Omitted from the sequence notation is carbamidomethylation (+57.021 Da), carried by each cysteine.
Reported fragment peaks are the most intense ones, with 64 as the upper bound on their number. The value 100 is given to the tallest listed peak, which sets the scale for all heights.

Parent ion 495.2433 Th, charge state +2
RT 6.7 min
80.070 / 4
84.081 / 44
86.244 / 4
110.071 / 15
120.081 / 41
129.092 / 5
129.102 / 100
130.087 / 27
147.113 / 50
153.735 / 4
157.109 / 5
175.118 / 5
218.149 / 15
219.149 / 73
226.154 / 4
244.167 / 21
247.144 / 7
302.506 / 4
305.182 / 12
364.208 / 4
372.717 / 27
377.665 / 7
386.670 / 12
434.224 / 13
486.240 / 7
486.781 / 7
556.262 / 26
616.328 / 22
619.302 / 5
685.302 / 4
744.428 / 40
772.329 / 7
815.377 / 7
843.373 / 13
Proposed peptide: RHFDESAK, confident, 99%
Elemental formula: C42H64N14O14; Monoisotopic mass: 988.4726 Da; Precursor error: -0.6 ppm; Cleavages seen: 4 of 7; Taxon: Nasonia vitripennis; Observed mass: 988.472 Da; Order not fixed by the main ion series: R1-D4
Ions assigned:
80.070 / 4 ?
84.081 / 44 K-NH3 immonium
86.244 / 4 ?
110.071 / 15 H immonium
120.081 / 41 F immonium
129.092 / 5 ?
129.102 / 100 y1-H2O
130.087 / 27 y1-NH3
147.113 / 50 y1
153.735 / 4 ?
157.109 / 5 ?
175.118 / 5 ?
218.149 / 15 y2
219.149 / 73 ?
226.154 / 4 ?
244.167 / 21 ?
247.144 / 7 ?
302.506 / 4 ?
305.182 / 12 y3
364.208 / 4 ?
372.717 / 27 ?
377.665 / 7 b6-H2O++
386.670 / 12 b6++
434.224 / 13 y4
486.240 / 7 p-H2O++
486.781 / 7 ?
556.262 / 26 b4
616.328 / 22 ?
619.302 / 5 ?
685.302 / 4 b5
744.428 / 40 ?
772.329 / 7 b6
815.377 / 7 a7
843.373 / 13 b7

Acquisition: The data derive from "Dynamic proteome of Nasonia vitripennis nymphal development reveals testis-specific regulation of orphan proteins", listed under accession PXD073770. The sample was sourced from Nasonia vitripennis. Proteolysis was carried out with trypsin. Measurements were performed with Q Exactive HF as the instrument.